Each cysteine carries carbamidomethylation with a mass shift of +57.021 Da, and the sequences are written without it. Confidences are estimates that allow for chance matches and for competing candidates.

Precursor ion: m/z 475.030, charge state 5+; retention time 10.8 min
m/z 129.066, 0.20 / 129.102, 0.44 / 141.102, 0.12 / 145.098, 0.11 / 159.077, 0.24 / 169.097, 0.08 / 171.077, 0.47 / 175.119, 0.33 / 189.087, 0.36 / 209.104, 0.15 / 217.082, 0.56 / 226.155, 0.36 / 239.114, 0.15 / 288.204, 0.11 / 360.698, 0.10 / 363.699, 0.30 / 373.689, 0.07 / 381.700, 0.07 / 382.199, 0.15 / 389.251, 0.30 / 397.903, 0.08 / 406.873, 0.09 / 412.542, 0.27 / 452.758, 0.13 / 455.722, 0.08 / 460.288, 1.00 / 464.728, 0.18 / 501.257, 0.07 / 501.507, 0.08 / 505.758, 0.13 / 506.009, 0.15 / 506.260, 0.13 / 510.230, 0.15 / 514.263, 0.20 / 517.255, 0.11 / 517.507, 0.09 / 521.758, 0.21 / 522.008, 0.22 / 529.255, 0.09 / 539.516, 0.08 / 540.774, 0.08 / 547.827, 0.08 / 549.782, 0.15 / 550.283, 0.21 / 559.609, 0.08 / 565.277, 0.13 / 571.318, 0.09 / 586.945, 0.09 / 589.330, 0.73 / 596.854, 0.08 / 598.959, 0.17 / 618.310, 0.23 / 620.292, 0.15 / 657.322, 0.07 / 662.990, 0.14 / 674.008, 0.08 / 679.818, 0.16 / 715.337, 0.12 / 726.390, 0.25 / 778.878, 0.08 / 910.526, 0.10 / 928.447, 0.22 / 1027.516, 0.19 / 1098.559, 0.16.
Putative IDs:
1) TDAPKTHM(ox)THHAVSDHEATLR (prob. 0.99)
Mods: oxidation on M8
Chemical formula: C98H155N33O34S
Measured neutral mass: 2370.114 Da
Residues whose order the peaks leave open: T1-D2, A3-P4, T6-H10, S14-D15
Matched peaks: 141.102 (internal-AP-28) | 169.097 (internal-AP) | 175.119 (y1) | 189.087 (a2) | 209.104 (internal-HA) | 217.082 (b2) | 226.155 (internal-PK) | 239.114 (internal-TH) | 288.204 (y2) | 363.699 (y6^2) | 389.251 (y3) | 412.542 (y11^3) | 455.722 (y8-18^2) | 460.288 (y4) | 464.728 (y8^2) | 514.263 (y9^2) | 540.774 (y10-18^2) | 549.782 (y10^2) | 571.318 (y5-18) | 589.330 (y5) | 618.310 (y11^2) | 620.292 (y16^3) | 662.990 (y17^3) | 726.390 (y6) | 928.447 (y8) | 1027.516 (y9) | 1098.559 (y10)

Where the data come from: Sample species: Homo sapiens. Sample details: clinical group: histologically normal; time: adult; material: natural killer cells; extract: basic reversed-phase peptide fractionation; method: basic reversed-phase fractionation, LTQ Orbitrap Elite; fraction: 20. Fragmentation type: HCD.